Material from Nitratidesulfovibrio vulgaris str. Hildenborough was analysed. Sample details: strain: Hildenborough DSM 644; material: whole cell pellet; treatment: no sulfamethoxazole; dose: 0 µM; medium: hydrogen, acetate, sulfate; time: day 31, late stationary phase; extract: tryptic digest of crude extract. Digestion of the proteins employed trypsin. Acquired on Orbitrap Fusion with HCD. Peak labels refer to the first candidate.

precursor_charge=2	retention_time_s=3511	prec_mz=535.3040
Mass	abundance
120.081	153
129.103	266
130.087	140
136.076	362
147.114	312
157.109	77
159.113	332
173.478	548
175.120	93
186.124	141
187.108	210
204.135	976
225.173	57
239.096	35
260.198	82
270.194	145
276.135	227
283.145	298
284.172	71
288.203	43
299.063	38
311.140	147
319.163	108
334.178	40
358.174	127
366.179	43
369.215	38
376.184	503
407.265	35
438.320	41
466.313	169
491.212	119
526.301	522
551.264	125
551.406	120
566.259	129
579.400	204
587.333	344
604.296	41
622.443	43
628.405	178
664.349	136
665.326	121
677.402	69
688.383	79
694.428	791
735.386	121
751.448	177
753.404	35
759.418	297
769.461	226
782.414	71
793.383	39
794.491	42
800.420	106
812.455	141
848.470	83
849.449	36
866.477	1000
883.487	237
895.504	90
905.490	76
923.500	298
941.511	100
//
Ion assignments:
ion	m/z
y1-H2O	129.103
y1-NH3	130.087
y1	147.114
y2-H2O	186.124
y2-NH3	187.108
y2	204.135
b2	270.194
y3	319.163
y4-H2O	358.174
y4	376.184
a4	438.320
b4	466.313
y5	491.212
parent-H2O²⁺	526.301
a5	551.406
b5	579.400
y6	604.296
b6-NH3	677.402
b6	694.428
b7	751.448
y8-H2O	782.414
y8	800.420
b8-H2O	848.470
b8-NH3	849.449
b8	866.477
a9	895.504
b9-H2O	905.490
b9	923.500
Proposed peptide: RLPVLDGN(deam)GK (high, 99%)
Mods: deamidation on N8 | Monoisotopic mass: 1068.5928 Da | Error: +0.6 ppm | Backbone bonds with an ion: 7 of 9 | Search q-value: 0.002 | From protein: CBS domain protein/ACT domain protein (DVU_2774, Q727T0) | Species: Nitratidesulfovibrio vulgaris | Observed mass: 1068.593 Da | Order taken from the database: R1-L2, P3-V4